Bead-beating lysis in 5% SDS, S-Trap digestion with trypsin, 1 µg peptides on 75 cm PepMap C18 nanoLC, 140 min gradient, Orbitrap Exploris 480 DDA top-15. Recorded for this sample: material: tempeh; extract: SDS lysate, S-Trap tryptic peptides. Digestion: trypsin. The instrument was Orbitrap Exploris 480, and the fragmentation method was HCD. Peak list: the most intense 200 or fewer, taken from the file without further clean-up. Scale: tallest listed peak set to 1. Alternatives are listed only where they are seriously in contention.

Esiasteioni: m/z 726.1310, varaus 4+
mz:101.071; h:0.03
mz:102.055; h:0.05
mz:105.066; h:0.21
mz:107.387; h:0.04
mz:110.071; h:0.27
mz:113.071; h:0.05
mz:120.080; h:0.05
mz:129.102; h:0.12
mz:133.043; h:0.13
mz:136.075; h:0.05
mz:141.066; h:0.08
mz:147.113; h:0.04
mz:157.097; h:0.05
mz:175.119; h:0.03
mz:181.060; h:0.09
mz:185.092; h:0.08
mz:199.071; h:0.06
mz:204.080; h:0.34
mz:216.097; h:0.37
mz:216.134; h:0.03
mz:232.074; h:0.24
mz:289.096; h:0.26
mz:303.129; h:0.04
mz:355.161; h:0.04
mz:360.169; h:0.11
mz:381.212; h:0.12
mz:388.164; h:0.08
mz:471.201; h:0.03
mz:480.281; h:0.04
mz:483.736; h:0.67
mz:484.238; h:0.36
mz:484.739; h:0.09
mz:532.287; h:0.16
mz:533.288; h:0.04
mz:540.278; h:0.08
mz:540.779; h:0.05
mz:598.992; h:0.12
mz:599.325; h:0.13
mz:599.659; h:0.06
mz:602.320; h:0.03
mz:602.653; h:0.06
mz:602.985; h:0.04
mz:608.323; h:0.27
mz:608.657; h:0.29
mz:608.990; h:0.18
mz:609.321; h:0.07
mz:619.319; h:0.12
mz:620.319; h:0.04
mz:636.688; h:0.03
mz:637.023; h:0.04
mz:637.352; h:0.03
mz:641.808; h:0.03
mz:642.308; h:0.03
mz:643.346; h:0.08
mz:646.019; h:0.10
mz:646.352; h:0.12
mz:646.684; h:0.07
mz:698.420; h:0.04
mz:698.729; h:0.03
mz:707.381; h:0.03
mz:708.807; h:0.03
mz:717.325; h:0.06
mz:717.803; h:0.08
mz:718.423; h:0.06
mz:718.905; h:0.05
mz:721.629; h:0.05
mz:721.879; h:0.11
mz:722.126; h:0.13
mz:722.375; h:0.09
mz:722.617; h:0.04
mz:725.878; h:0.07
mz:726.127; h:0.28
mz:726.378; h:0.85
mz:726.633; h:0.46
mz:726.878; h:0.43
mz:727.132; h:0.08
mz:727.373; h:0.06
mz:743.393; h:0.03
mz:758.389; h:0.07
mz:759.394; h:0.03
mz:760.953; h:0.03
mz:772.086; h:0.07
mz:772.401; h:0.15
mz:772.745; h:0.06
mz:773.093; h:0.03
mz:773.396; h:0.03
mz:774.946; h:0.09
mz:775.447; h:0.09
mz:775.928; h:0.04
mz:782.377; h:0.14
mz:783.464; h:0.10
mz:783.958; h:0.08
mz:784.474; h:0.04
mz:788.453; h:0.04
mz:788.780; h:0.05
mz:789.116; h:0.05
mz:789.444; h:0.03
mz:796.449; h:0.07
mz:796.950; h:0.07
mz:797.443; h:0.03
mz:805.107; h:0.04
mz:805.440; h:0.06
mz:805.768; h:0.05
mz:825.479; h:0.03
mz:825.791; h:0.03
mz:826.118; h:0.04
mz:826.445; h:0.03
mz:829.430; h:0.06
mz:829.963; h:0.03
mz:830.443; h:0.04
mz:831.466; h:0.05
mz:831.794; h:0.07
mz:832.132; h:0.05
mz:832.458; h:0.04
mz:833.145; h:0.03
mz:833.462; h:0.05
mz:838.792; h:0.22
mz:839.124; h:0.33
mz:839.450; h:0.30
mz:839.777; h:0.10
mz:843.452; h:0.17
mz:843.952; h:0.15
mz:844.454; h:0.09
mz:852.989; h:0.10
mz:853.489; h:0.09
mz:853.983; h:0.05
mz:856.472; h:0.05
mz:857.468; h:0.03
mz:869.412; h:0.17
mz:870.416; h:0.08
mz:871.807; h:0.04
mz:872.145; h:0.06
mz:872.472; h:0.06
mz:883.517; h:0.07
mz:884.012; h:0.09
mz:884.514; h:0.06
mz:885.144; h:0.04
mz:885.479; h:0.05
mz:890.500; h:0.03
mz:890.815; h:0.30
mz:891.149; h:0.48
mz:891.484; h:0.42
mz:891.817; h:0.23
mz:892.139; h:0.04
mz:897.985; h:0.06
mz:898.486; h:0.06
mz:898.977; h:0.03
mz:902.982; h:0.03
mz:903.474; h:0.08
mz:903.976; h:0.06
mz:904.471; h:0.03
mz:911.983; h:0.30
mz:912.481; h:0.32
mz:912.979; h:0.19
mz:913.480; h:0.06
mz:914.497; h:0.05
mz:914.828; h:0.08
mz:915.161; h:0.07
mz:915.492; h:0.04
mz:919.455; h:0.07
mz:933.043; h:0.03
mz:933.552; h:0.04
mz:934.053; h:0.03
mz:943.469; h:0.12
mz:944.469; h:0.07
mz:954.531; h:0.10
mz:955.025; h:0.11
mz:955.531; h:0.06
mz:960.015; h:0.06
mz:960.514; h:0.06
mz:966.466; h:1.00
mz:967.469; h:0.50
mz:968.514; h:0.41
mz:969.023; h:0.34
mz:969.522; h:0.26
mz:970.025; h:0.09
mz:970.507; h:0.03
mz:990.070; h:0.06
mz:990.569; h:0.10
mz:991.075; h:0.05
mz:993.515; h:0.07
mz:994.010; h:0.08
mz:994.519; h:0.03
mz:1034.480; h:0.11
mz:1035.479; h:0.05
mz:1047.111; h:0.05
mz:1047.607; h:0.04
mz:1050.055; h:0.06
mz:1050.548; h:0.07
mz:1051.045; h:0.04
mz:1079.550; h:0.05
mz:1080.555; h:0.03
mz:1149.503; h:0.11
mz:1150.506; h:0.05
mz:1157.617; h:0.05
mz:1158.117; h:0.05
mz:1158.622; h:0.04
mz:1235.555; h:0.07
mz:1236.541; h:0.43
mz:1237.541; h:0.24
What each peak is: Imm-H = 110.071; internal GV-CO = 129.102; a(1) = 133.043; Imm-Y = 136.075; internal GV = 157.097; y(1) = 175.119; internal PS = 185.092; a(2) = 204.080; internal SK = 216.134; b(2) = 232.074; b(3) = 289.096; a(4) = 360.169; b(4) = 388.164; b(5)-H2O = 471.201; y(8)++ = 483.736; y(8)++ isotope = 484.238; y(8)++ 2nd isotope = 484.739; y(4) = 532.287; y(4) isotope = 533.288; y(9)++ = 540.278; y(9)++ isotope = 540.779; b(17)+++ = 608.323; b(17)+++ isotope = 608.657; b(17)+++ 2nd isotope = 608.990; b(17)+++ 3rd isotope = 609.321; y(5) = 619.319; y(5) isotope = 620.319; b(18)+++ = 646.019; b(18)+++ isotope = 646.352; b(18)+++ 2nd isotope = 646.684; b(20)+++ = 707.381; p-H2O++++ = 721.629; p-NH3++++ = 721.879; p-NH3++++ isotope = 722.126; p-NH3++++ 2nd isotope = 722.375; p++++ = 726.127; p++++ isotope = 726.378; p++++ 2nd isotope = 726.633; p++++ 3rd isotope = 726.878; y(20)+++ = 772.086; y(6) = 782.377; y(21)+++ = 805.107; y(21)+++ isotope = 805.440; y(21)+++ 2nd isotope = 805.768; y(14)++ = 829.430; y(22)+++ = 838.792; y(22)+++ isotope = 839.124; b(16)++ = 843.452; b(16)++ isotope = 843.952; b(16)++ 2nd isotope = 844.454; y(7) = 869.412; y(7) isotope = 870.416; y(23)+++ = 871.807; y(23)+++ isotope = 872.145; y(23)+++ 2nd isotope = 872.472; y(24)+++ = 890.815; y(24)+++ isotope = 891.149; y(24)+++ 2nd isotope = 891.484; y(24)+++ 3rd isotope = 891.817; b(17)-H2O++ = 902.982; b(17)-NH3++ = 903.474; b(17)-NH3++ isotope = 903.976; b(17)-NH3++ 2nd isotope = 904.471; b(17)++ = 911.983; b(17)++ isotope = 912.481; b(17)++ 2nd isotope = 912.979; b(17)++ 3rd isotope = 913.480; y(25)+++ = 914.497; y(25)+++ isotope = 914.828; y(25)+++ 2nd isotope = 915.161; y(25)+++ 3rd isotope = 915.492; b(18)-NH3++ = 960.015; b(18)-NH3++ isotope = 960.514; y(8) = 966.466; y(8) isotope = 967.469; b(18)++ = 968.514; b(18)++ isotope = 969.023; b(18)++ 2nd isotope = 969.522; b(18)++ 3rd isotope = 970.025; y(17)++ = 993.515; y(17)++ isotope = 994.010; y(17)++ 2nd isotope = 994.519; y(18)++ = 1050.055; y(18)++ isotope = 1050.548; y(18)++ 2nd isotope = 1051.045; y(9) = 1079.550; y(9) isotope = 1080.555; y(20)++ = 1157.617; y(20)++ isotope = 1158.117; y(20)++ 2nd isotope = 1158.622
Candidates, best first: {"C[Carbamidomethyl]AGVTVSKLTLNRN[Deamidated]GLHLPSYSPYPR": "good"}
Modifications: carbamidomethylation on C1 and deamidation on N14; Formula: C128H205N37O38S; Calculated mass: 2900.4967 Da; Mass error: -0.6 ppm; Backbone bonds with an ion: 17 of 25; Observed mass: 2900.495 Da; Order taken from the database: S7-K8, T10-N12, R13-L16, P23-P25